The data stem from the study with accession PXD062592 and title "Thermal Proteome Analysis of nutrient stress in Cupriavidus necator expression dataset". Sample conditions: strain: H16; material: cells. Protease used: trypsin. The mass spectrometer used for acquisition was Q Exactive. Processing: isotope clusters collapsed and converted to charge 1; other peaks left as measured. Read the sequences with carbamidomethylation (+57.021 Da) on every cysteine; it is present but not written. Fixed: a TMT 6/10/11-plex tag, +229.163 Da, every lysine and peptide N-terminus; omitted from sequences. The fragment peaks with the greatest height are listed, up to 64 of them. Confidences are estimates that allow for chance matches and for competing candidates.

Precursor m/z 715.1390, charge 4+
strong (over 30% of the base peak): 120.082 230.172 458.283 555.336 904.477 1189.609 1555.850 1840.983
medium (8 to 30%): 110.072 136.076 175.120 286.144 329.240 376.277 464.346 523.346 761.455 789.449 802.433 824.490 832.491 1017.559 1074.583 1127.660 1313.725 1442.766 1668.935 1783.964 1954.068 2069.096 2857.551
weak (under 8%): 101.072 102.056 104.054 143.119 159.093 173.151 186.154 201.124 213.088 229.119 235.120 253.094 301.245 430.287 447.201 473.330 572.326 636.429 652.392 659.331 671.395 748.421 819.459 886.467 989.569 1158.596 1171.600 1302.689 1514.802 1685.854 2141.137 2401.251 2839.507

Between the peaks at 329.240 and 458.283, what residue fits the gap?
A residue mass of 129.043, that of glutamate (E), matches the observed gap of 129.043.

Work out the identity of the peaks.
y1 +K 376.277, y2 +F 523.346, y5 +PGF 824.490, y7 +FR 1127.660, y9 +GE 1313.725, y10 +E 1442.766, y11 +L 1555.850, y12 +I 1668.935, y13 +D 1783.964, y14 +G 1840.983, y15 +L 1954.068, y16 +D 2069.096, b1 +V 329.240, b2 +E 458.283, b3 +P 555.336, b4 +P 652.392, b5 +H 789.449, b6 +D 904.477, b7 +L 1017.559, b8 +G 1074.583, b9 +D 1189.609, b10 +I 1302.689, b6-H2O 886.467, b9-H2O 1171.600, a1 301.245, a2 430.287, a5 761.455, a7 989.569, precursor 2857.551, int DL-CO 201.124, int DL 229.119, int PH 235.120, int HD 253.094, int PPHD 447.201, imm(E) 102.056, imm(H) 110.072, imm(F) 120.082, whole tag 230.172

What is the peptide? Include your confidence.
#1 VEPPHDLGDILEGEFRPGFFK: secure, 99%

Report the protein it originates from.
Pantothenate synthetase (panC, Q0K7I6), residues 103 to 123.

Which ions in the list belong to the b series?
b1, b2, b3, b4, b5, b6, b7, b8, b9 and b10.

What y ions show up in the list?
y1, y2, y5, y7, y9, y10, y11, y12, y13, y14, y15 and y16.